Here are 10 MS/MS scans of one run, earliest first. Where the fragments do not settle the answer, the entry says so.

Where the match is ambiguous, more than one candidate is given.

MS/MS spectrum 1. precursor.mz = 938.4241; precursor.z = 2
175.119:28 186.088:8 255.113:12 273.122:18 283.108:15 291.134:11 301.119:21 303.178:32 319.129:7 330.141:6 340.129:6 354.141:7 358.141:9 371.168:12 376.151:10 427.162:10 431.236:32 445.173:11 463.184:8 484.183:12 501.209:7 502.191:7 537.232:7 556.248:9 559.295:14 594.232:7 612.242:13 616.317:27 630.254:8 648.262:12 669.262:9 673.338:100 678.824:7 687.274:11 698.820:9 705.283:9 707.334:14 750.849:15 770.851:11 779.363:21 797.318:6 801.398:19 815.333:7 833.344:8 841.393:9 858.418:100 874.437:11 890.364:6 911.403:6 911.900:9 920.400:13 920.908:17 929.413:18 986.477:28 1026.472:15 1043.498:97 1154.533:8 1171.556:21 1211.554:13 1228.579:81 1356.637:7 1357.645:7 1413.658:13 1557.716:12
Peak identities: 175.119: y1 +R, 303.178: y2 +Q, 431.236: y3 +Q, 559.295: y4 +Q, 616.317: y5 +G, 673.338: y6 +G, 801.398: y7 +Q, 858.418: y8 +G, 986.477: y9 +Q, 1043.498: y10 +G, 1171.556: y11 +Q, 1228.579: y12 +G, 1356.637: y13 +Q, 678.824: y13 2+, 1413.658: y14 +G, 707.334: y14 2+, 750.849: y15 2+ +S, 1557.716: y16 +G, 779.363: y16 2+, 319.129: b2 +[+42.0106]-EF, 376.151: b3 +G, 463.184: b4 +S, 648.262: b6 +GQ, 705.283: b7 +G, 833.344: b8 +Q, 890.364: b9 +G, 841.393: y8-NH3, 1026.472: y10-NH3, 1154.533: y11-NH3, 1211.554: y12-NH3, 698.820: y14-NH3 2+, 770.851: y16-NH3 2+, 301.119: b2-H2O, 358.141: b3-H2O, 445.173: b4-H2O, 502.191: b5-H2O, 630.254: b6-H2O, 687.274: b7-H2O, 815.333: b8-H2O, 291.134: a2, 929.413: precursor-H2O 2+, 186.088: int(GQ), 330.141: int(GSGQ), 371.168: int(GQGQ), 1357.645: y13 M+1
Call: [+42.0106]-EFGSGQGQGQGQGGQQQR
Posterior probability: 40%
Lower-ranked matches: anything else [60%]

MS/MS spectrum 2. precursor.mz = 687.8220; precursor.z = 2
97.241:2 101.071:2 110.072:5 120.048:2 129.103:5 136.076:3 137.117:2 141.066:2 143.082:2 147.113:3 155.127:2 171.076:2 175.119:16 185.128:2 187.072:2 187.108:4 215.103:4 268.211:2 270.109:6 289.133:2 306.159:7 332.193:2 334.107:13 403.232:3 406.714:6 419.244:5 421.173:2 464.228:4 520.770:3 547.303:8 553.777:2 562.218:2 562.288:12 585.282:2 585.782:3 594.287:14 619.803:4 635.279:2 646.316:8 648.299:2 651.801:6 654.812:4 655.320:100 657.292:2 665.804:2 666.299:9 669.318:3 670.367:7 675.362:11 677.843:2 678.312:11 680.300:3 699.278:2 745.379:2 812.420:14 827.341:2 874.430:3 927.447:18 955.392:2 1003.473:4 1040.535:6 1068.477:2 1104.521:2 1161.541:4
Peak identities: 175.119: y1 +R, 306.159: y2 +M, 419.244: y3 +L, 547.303: y4 +Q, 675.362: y5 +Q, 812.420: y6 +H, 406.714: y6 2+, 927.447: y7 +D, 464.228: y7 2+, 1040.535: y8 +I, 520.770: y8 2+, 594.287: y9 2+ +M[+15.9949], 651.801: y10 2+ +D, 187.072: b2 +AD, 334.107: b3 +M[+15.9949], 562.218: b5 +ID, 699.278: b6 +H, 827.341: b7 +Q, 955.392: b8 +Q, 1068.477: b9 +L, 289.133: y2-NH3, 562.288: y9-CH4SO 2+, 585.282: y9-H2O 2+, 619.803: y10-CH4SO 2+, 270.109: b3-CH4SO, 635.279: b6-CH4SO, 655.320: precursor-CH4SO 2+, 678.312: precursor-H2O 2+, 101.071: immonium Q, 110.072: immonium H, 585.782: y9-H2O 2+ M+1
Call: ADM[+15.9949]IDHQQLMR isolated at M+1
Posterior probability: 99%
Calculated mass: 1372.6228 Da
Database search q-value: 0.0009
Residues whose order the peaks leave open: none

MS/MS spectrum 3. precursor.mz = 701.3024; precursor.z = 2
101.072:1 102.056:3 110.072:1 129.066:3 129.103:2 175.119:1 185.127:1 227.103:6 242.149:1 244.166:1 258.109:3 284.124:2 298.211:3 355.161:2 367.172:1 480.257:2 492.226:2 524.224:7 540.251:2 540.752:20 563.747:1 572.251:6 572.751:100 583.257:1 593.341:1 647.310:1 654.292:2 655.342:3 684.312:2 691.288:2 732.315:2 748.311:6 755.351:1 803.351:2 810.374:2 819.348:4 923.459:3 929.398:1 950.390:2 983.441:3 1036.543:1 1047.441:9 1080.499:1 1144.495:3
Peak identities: 185.127: y1 +R[+10.0083], 242.149: y2 +G, 691.288: y7, 748.311: y8 +G, 819.348: y9 +A, 950.390: y10 +M, 1047.441: y11 +P, 524.224: y11 2+, 1144.495: y12 +P, 572.751: y12 2+, 129.066: b2 +AG, 258.109: b3 +E, 355.161: b4 +P, 583.257: b6 +PM, 654.292: b7 +A, 684.312: y8-CH4SO, 755.351: y9-CH4SO, 983.441: y11-CH4SO, 492.226: y11-CH4SO 2+, 1080.499: y12-CH4SO, 540.752: y12-CH4SO 2+, 101.072: a2, 227.103: int(EP), 284.124: int(GEP), 102.056: immonium E
Call: AGEPPMAGGGM[+15.9949]GMGR[+10.0083]
Posterior probability: 50%
Lower-ranked matches: AGEPPMAGGGMGM[+15.9949]GR[+10.0083] [45%]

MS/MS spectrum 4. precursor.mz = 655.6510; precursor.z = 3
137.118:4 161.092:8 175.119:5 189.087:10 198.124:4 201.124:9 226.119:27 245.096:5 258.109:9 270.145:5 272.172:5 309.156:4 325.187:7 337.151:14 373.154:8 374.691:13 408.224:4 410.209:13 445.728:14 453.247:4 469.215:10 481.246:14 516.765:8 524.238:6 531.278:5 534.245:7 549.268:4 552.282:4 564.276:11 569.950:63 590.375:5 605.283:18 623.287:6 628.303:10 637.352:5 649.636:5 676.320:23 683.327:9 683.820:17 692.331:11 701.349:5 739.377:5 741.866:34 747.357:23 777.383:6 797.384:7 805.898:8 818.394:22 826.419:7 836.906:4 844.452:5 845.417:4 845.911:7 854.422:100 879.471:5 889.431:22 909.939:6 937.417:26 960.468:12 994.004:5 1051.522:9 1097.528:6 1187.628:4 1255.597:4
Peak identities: 175.119: y1 +R, 534.245: y4 +NNM, 605.283: y5 +A, 676.320: y6 +A, 747.357: y7 +A, 818.394: y8 +A, 889.431: y9 +A, 960.468: y10 +A, 1097.528: y11 +H, 549.268: y11 2+, 1255.597: y13 +GT, 628.303: y13 2+, 692.331: y14 2+ +Q, 741.866: y15 2+ +V, 805.898: y16 2+ +Q, 854.422: y17 2+ +P, 569.950: y17 3+, 258.109: b3 +GAQ[+0.9840], 683.327: y14-H2O 2+, 683.820: y14-NH3 2+, 797.384: y16-NH3 2+, 845.417: y17-H2O 2+, 845.911: y17-NH3 2+, 909.939: y18-H2O 2+, 337.151: b4-H2O, 564.276: b6-H2O, 198.124: int(PQ-CO), 226.119: int(PQ), 325.187: int(PQV), 453.247: int(PQVQ)
Call: GAQ[+0.9840]PQVQGTHAAAAAANNMR
Posterior probability: 95%
Calculated mass: 1963.9283 Da
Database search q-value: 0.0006
Residues whose order the peaks leave open: G1-Q3, G8-T9, N17-M19

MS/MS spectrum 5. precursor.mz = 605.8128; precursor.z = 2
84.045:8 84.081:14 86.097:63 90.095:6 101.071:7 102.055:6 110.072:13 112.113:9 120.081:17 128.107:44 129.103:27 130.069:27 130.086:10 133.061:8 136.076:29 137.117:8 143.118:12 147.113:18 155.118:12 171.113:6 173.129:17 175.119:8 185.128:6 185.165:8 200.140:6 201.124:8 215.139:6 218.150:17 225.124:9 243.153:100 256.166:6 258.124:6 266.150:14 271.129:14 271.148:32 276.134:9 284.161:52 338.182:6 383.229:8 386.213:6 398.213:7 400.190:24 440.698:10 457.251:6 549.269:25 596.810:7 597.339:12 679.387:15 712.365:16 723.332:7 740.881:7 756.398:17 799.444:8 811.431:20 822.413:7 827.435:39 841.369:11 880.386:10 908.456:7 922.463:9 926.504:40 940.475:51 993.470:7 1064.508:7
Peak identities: none made
Call: no confident match

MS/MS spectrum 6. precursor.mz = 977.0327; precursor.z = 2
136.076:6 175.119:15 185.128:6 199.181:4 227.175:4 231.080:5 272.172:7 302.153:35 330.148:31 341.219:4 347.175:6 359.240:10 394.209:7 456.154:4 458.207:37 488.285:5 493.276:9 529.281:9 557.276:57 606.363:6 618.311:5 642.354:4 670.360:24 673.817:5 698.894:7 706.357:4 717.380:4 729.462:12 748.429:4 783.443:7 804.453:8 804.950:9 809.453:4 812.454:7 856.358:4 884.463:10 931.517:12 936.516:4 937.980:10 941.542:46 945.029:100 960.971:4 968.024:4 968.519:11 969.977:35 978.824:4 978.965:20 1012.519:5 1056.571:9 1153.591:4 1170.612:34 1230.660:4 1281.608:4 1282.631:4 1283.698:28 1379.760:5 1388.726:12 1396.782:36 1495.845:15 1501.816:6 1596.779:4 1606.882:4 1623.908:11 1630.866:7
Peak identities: 175.119: y1 +R, 359.240: y3 +AI, 488.285: y4 +E, 729.462: y6 +KL, 941.542: y8 +PD, 1056.571: y9 +D, 1170.612: y10 +N, 1283.698: y11 +I, 642.354: y11 2+, 1396.782: y12 +L, 698.894: y12 2+, 1495.845: y13 +V, 748.429: y13 2+, 1623.908: y14 +Q, 812.454: y14 2+, 231.080: b2 +[+26.0157]-M[+15.9949]G, 330.148: b3 +V, 458.207: b4 +Q, 557.276: b5 +V, 670.360: b6 +L, 783.443: b7 +I, 1012.519: b9 +ND, 1153.591: y10-NH3, 1379.760: y12-NH3, 1606.882: y14-NH3, 394.209: b4-CH4SO, 493.276: b5-CH4SO, 606.363: b6-CH4SO, 302.153: a3, 529.281: a5, 945.029: precursor-CH4SO 2+, 968.024: precursor-H2O 2+, 968.519: precursor-NH3 2+, 185.128: int(AI), 199.181: int(LI-CO), 227.175: int(LI), 341.219: int(QVL)
Call: [+26.0157]-M[+15.9949]GVQVLINDPDKLEAIR
Posterior probability: 90%
Calculated mass: 1952.0401 Da
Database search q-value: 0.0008
Residues whose order the peaks leave open: M1-G2, P10-D11, K12-L13, A15-I16

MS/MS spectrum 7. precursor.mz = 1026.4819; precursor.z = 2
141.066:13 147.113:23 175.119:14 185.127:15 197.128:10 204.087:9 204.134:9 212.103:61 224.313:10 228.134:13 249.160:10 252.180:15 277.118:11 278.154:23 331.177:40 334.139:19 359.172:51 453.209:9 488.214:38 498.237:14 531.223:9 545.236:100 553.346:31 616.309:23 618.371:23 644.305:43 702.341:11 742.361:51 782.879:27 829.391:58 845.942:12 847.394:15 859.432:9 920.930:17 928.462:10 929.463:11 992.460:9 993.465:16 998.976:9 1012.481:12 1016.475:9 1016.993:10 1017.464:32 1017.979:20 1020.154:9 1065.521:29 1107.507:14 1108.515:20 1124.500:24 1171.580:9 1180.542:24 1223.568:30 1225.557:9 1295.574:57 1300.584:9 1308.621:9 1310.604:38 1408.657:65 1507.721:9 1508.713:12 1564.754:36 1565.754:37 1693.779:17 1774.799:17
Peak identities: 147.113: y1 +K, 278.154: y2 +M, 498.237: y4 +GY, 742.361: y6 +PF, 829.391: y7 +S, 928.462: y8 +V, 1065.521: y9 +H, 1180.542: y10 +D, 1295.574: y11 +D, 1408.657: y12 +I, 1507.721: y13 +V, 1564.754: y14 +G, 782.879: y14 2+, 1693.779: y15 +E, 847.394: y15 2+, 920.930: y16 2+ +F, 141.066: b2 +[+26.0157]-GG, 212.103: b3 +A, 359.172: b4 +F, 488.214: b5 +E, 545.236: b6 +G, 644.305: b7 +V, 1124.500: b11, 1223.568: b12 +V, 1310.604: b13 +S, 1774.799: b17, 331.177: a4, 616.309: a7, 277.118: int(FE), 334.139: int(FEG), 929.463: y8 M+1, 1508.713: y13 M+1, 1565.754: y14 M+1
Call: [+26.0157]-GGAFEGVIDDHVSPFGYMK
Posterior probability: 90%
Calculated mass: 2050.9459 Da
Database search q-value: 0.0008
Residues whose order the peaks leave open: G1-G2, P14-F15, G16-Y17

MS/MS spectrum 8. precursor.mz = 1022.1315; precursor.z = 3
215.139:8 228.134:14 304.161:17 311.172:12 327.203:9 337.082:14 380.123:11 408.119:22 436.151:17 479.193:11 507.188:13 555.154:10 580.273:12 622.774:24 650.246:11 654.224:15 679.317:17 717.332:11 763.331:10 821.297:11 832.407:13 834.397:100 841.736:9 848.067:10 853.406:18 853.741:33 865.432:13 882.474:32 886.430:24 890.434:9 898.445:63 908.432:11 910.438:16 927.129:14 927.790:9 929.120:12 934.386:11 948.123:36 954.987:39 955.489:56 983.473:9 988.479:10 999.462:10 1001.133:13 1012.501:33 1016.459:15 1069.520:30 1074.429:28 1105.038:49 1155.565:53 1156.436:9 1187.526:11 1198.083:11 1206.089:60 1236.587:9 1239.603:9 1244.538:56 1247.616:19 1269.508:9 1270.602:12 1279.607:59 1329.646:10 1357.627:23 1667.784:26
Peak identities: 304.161: y2 +ER, 580.273: y4 +FE, 717.332: y5 +H, 1074.429: y7 +C[+125.0477]E, 1187.526: y8 +L, 1244.538: y9 +G, 622.774: y9 2+, 1357.627: y10 +L, 679.317: y10 2+, 1667.784: y13 +PNV, 834.397: y13 2+, 898.445: y14 2+ +K, 954.987: y15 2+ +I, 1012.501: y16 2+ +D, 1069.520: y17 2+ +N, 1105.038: y18 2+ +A, 1155.565: y19 2+ +T, 1206.089: y20 2+ +T, 1279.607: y21 2+ +M[+15.9949], 929.120: y24 3+ +GAV, 948.123: y25 3+ +G, 337.082: b4, 408.119: b5 +A, 507.188: b6 +V, 654.224: b7 +M[+15.9949], 1156.436: b12, 1269.508: b13 +I, 1270.602: y21-H2O 2+, 380.123: a5, 479.193: a6, 1016.459: precursor-NH3 3+, 228.134: int(GAV), 311.172: int(PNV), 327.203: int(NVL), 955.489: y15 2+ M+1
Call: AC[+47.9847]GGAVM[+15.9949]TTANDIKPNVLGLC[+125.0477]EHFEER
Posterior probability: 85%
Lower-ranked matches: anything else [15%]
Calculated mass: 3063.3736 Da
Residues whose order the peaks leave open: A1-C2, P15-V17, C21-E22, F24-E25, E26-R27

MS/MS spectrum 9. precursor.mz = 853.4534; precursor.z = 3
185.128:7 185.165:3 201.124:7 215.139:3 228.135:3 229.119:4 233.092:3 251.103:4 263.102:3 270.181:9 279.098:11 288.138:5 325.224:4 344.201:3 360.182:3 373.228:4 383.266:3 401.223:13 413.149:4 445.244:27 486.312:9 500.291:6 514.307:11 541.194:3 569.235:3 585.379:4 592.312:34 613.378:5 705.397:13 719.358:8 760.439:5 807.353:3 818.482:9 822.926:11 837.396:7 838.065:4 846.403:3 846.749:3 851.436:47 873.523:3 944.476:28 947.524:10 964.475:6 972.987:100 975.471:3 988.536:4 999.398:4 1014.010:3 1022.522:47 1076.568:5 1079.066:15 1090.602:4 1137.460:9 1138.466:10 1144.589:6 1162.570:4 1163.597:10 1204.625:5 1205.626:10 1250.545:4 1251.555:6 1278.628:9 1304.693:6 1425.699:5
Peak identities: 822.926: y16 2+, 851.436: y17 2+ +G, 944.476: y18 2+ +W, 972.987: y19 2+ +G, 1022.522: y20 2+ +V, 1079.066: y21 2+ +L, 1144.589: y22 2+ +M, 270.181: b3 +LGV, 401.223: b4 +M, 514.307: b5 +L, 613.378: b6 +V, 964.475: y19-NH3 2+, 1014.010: y20-NH3 2+, 1425.699: b15-H2O, 373.228: a4, 486.312: a5, 585.379: a6, 185.128: int(AL), 215.139: int(TL), 288.138: int(GVM), 344.201: int(VML)
Call: LGVMLVGWGGNNGSTLTAALEANRR isolated at M+1
Posterior probability: 90%
Calculated mass: 2556.3231 Da
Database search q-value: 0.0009
Residues whose order the peaks leave open: L1-V3, G10-R25

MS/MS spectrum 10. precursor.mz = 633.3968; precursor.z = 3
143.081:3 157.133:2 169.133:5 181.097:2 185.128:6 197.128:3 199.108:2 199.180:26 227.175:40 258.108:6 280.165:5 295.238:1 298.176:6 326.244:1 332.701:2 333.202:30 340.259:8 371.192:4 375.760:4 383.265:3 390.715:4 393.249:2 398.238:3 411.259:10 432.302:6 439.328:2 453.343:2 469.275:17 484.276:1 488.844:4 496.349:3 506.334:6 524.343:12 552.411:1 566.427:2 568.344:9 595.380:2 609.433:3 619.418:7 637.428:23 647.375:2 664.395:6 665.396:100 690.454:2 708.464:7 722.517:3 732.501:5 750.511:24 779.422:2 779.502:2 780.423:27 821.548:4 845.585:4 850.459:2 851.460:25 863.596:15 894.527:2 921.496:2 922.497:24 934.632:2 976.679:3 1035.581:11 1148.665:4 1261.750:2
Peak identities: 185.128: y1 +R[+10.0083], 398.238: y3 +NV, 469.275: y4 +A, 568.344: y5 +V, 665.396: y6 +P, 333.202: y6 2+, 780.423: y7 +D, 390.715: y7 2+, 851.460: y8 +A, 922.497: y9 +A, 1035.581: y10 +L, 1148.665: y11 +L, 1261.750: y12 +L, 227.175: b2 +LL, 340.259: b3 +L, 637.428: b6 +PTV, 750.511: b7 +L, 863.596: b8 +L, 976.679: b9 +L, 619.418: b6-H2O, 732.501: b7-H2O, 845.585: b8-H2O, 199.180: a2, 609.433: a6, 722.517: a7, 143.081: int(AA), 169.133: int(PV-CO), 181.097: int(PT-H2O), 197.128: int(PV), 199.108: int(PT), 258.108: int(AAD), 280.165: int(PTV-H2O), 298.176: int(PTV), 326.244: int(VLL), 371.192: int(LAAD), 411.259: int(LPTV), 439.328: int(VLLL), 524.343: int(PTVLL)
Call: LLLPTVLLLAADPVANVR[+10.0083]
Posterior probability: 99%
Calculated mass: 1897.1640 Da
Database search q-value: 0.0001
Residues whose order the peaks leave open: P4-V6, N16-V17

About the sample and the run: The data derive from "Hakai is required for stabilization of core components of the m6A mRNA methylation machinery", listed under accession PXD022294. The sample under study is from Drosophila melanogaster. S2R+ cells depleted by dsRNA over 6 days, MG132 for 6 h before RIPA lysis; SILAC heavy/light lysates mixed 1:1, in-gel trypsin digestion, C18 StageTips; LC-MS/MS on Q Exactive Plus, MaxQuant quantification. Experimental condition: strain: S2R+; material: cells; silac mix: Hakai knockdown (heavy) vs lacZ control knockdown (light), forward. Enzyme: trypsin. MS/MS on Q Exactive Plus, fragmentation by HCD.